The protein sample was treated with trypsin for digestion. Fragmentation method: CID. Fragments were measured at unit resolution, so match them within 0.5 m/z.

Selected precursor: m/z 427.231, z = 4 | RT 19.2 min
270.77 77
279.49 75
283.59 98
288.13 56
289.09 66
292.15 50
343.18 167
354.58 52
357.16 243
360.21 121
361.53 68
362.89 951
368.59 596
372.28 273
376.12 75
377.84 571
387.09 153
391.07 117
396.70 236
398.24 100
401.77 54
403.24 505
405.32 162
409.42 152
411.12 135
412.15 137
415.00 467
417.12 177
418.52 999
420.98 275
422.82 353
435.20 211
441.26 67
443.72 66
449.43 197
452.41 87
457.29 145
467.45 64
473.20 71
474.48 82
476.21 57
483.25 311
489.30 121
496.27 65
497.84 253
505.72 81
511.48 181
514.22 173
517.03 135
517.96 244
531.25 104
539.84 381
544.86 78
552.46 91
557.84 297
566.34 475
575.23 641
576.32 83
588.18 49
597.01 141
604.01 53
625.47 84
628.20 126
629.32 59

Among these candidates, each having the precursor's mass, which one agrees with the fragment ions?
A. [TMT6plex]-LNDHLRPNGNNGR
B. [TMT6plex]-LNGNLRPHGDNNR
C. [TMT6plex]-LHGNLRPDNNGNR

Answer B: [TMT6plex]-LNGNLRPHGDNNR.

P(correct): 99%
Labelled peaks:
- y2, 289.09
- y3, 403.24
- y5, 575.23
- y7^2, 405.32
- y8^2, 483.25
- y9^2, 539.84
- y10^2, 597.01
- y11^2, 625.47
- b1, 343.18
- b2, 457.29
- b3, 514.22
- b7^2, 497.84
- b8^2, 566.34
- b8^3, 377.84
- b3-H2O, 496.27
- prec-H2O^4, 422.82
- y5 iso1, 576.32